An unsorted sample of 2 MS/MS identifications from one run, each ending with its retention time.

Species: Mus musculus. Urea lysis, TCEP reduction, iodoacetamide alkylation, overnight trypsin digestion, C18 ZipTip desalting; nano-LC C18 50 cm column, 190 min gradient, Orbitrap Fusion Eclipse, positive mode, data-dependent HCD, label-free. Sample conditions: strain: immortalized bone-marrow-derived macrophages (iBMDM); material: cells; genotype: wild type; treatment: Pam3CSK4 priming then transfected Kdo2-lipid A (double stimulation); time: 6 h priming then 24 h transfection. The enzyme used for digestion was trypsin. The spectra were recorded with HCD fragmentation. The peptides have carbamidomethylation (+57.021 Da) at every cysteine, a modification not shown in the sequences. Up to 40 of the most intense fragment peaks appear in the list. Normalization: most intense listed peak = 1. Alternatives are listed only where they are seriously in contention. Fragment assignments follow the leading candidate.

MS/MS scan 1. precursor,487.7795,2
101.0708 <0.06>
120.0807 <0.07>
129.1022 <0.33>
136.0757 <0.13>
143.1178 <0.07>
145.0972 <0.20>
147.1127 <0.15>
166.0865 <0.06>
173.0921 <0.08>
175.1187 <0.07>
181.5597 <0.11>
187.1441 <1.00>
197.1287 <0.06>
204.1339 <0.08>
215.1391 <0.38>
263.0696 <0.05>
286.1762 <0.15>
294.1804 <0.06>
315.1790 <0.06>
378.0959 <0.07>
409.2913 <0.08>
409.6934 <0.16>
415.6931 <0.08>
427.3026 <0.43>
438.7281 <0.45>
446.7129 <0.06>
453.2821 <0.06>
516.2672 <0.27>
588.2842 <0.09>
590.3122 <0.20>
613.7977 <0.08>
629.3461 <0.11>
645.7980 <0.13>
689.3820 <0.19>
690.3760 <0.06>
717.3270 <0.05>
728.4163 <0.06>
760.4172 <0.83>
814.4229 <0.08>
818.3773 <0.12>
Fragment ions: {"imm. Q": 101.0708, "y1-H2O": 129.1022, "y1": 147.1127, "a2": 187.1441, "b2-H2O": 197.1287, "b2": 215.1391, "b3": 286.1762, "y5": 590.3122, "y6": 689.3820, "y7": 760.4172}
Rank 1: TLAVSDLQK, 0.98
Retention time: 58.0 min

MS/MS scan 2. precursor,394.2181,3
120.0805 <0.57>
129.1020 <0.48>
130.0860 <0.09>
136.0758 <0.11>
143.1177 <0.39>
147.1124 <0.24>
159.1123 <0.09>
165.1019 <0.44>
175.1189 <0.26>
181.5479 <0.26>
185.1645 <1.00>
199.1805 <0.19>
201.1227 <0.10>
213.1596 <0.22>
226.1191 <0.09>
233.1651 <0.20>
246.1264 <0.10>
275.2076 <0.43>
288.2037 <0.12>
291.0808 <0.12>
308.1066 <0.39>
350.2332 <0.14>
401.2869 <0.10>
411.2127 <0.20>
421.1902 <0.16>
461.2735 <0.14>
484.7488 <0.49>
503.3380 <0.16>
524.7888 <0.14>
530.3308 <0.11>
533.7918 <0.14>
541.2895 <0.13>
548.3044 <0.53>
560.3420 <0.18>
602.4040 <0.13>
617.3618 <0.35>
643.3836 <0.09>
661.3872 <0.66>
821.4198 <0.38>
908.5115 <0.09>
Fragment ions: {"imm. F": 120.0805, "y1-H2O": 129.1020, "y1-NH3": 130.0860, "y1": 147.1124, "a2": 185.1645, "int LS": 201.1227, "b2": 213.1596, "y2": 275.2076, "int FC": 308.1066, "y7²⁺": 411.2127, "int IFC": 421.1902, "y4": 461.2735, "y8²⁺": 484.7488, "y9²⁺": 541.2895, "y5": 548.3044, "y6-H2O": 643.3836, "y6": 661.3872, "y7": 821.4198}
Rank 1: VIFCLSADKK, 0.99
Retention time: 62.1 min